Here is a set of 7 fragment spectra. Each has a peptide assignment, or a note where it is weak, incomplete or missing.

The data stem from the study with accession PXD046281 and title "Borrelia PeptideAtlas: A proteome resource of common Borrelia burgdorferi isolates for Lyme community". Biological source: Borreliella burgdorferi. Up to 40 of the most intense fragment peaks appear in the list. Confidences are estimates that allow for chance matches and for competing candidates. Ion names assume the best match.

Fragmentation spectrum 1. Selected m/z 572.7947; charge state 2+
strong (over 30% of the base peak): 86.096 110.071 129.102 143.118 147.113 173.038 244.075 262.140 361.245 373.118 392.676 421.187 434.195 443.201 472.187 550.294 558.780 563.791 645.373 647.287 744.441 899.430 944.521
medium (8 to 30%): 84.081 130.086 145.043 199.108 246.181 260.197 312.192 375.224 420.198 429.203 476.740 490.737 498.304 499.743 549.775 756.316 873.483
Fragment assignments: no assignments
Likeliest peptide: no reliable match

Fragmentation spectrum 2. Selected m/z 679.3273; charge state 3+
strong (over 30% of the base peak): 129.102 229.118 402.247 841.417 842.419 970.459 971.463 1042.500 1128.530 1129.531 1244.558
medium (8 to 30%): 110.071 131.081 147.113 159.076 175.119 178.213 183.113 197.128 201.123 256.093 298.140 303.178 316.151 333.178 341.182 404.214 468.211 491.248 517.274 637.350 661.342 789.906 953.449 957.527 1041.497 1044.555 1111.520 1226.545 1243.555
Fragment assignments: no assignments
Likeliest peptide: unknown

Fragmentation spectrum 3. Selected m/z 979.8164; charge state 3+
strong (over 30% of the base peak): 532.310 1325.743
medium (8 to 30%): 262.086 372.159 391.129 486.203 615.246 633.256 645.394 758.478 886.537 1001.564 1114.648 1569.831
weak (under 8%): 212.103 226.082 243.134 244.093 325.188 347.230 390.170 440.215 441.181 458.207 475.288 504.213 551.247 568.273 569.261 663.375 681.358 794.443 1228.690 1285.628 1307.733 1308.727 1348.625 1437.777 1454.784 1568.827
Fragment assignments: no assignments
Likeliest peptide: unidentified

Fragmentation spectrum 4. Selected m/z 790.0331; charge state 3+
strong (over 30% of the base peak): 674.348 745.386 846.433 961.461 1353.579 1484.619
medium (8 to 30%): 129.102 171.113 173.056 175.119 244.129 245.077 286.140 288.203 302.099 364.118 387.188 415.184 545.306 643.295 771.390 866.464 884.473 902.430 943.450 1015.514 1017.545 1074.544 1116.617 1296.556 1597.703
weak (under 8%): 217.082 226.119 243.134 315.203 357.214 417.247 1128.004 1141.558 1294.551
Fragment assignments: no assignments
Likeliest peptide: unknown

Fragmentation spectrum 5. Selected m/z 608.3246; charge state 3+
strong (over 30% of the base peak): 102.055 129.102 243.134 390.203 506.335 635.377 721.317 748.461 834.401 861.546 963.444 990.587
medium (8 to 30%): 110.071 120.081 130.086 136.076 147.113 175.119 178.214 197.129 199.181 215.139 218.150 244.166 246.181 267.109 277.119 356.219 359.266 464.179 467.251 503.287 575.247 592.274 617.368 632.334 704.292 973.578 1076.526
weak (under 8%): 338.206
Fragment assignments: no assignments
Likeliest peptide: none found

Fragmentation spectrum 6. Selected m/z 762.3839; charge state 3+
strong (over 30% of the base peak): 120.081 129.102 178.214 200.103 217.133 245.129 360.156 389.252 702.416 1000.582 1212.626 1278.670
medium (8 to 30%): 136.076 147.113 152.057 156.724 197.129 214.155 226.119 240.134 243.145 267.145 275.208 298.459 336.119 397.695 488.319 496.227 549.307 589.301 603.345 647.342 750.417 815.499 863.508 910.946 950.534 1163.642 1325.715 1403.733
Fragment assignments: no assignments
Likeliest peptide: no reliable match

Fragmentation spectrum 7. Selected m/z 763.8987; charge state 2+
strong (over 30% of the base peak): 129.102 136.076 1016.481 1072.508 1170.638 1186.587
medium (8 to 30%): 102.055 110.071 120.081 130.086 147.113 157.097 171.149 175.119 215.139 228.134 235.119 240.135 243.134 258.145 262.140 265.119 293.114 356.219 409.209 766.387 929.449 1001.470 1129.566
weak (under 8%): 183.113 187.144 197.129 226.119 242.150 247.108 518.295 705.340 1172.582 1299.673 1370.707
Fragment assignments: 129.10 -> y1-H2O, 1016.48 -> y8, 136.08 -> imm Y, 228.13 -> b2, 929.45 -> y7, 147.11 -> y1, 1129.57 -> y9, 130.09 -> y1-NH3, 1299.67 -> y11
Likeliest peptide: (+42.01)-KGAVISLKY(+79.97)PNSK - 99%